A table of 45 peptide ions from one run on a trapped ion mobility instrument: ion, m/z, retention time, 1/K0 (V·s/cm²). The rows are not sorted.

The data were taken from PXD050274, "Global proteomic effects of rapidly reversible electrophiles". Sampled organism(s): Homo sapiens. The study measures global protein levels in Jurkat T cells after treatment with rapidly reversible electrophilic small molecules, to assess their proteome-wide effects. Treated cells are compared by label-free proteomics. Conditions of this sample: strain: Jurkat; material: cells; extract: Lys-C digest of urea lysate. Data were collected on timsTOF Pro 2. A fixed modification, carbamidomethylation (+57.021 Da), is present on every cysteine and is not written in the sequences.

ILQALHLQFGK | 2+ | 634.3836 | 34.3 min | 0.980
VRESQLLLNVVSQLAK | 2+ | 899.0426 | 44.4 min | 1.146
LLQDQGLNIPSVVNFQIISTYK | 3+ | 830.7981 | 49.0 min | 1.054
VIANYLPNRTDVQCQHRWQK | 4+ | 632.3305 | 24.8 min | 0.878
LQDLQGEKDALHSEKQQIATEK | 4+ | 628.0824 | 22.0 min | 0.898
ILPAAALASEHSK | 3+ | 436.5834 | 25.5 min | 0.800
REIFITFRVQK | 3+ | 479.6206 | 29.2 min | 0.800
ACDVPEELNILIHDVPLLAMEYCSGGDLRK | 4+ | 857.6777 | 55.1 min | 1.070
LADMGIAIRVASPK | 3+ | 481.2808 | 31.7 min | 0.842
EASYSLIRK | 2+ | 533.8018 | 21.2 min | 0.866
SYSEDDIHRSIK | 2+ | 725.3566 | 18.4 min | 0.980
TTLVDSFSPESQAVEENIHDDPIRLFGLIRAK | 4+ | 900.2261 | 46.3 min | 1.081
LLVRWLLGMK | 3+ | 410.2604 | 41.6 min | 0.729
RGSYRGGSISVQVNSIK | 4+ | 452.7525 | 22.6 min | 0.807
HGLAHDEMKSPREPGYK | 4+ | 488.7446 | 15.9 min | 0.827
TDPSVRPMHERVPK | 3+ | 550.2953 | 16.3 min | 0.820
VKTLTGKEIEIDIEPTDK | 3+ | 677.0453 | 30.0 min | 0.914
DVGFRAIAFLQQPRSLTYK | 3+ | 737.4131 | 38.9 min | 0.959
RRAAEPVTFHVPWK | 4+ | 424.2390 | 27.9 min | 0.782
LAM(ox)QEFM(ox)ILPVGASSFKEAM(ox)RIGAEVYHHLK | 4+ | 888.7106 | 48.7 min | 1.122
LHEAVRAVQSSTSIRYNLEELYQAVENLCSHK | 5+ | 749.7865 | 44.2 min | 0.992
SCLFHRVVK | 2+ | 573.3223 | 19.6 min | 0.899
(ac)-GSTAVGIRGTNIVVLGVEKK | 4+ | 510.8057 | 25.1 min | 0.828
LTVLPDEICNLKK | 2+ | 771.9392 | 31.9 min | 1.048
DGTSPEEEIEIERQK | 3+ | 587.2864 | 24.9 min | 0.854
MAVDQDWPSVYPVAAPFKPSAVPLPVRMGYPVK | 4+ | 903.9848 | 44.6 min | 1.130
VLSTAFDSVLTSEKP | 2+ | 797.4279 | 38.2 min | 1.062
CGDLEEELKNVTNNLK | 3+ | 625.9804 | 38.1 min | 0.908
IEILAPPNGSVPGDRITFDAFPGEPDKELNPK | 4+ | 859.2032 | 39.9 min | 1.057
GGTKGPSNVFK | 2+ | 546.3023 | 17.8 min | 0.882
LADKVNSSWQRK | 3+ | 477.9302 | 17.6 min | 0.777
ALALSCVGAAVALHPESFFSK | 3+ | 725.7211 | 43.8 min | 1.018
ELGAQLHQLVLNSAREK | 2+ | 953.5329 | 31.1 min | 1.224
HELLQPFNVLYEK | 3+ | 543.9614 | 37.9 min | 0.862
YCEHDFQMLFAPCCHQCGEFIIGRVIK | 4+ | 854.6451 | 40.3 min | 1.040
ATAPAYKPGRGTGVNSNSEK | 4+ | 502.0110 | 15.3 min | 0.822
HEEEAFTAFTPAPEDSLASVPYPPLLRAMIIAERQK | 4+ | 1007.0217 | 48.2 min | 1.192
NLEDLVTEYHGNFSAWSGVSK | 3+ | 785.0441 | 42.1 min | 0.922
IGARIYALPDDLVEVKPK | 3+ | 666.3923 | 34.5 min | 0.946
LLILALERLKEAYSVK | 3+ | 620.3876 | 41.2 min | 0.894
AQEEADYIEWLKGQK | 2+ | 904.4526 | 34.7 min | 1.144
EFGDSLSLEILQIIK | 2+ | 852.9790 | 54.6 min | 1.086
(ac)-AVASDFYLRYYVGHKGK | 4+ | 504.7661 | 34.9 min | 0.783
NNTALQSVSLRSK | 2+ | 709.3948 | 22.3 min | 1.014
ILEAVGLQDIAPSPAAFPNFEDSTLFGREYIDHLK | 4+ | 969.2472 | 48.7 min | 1.148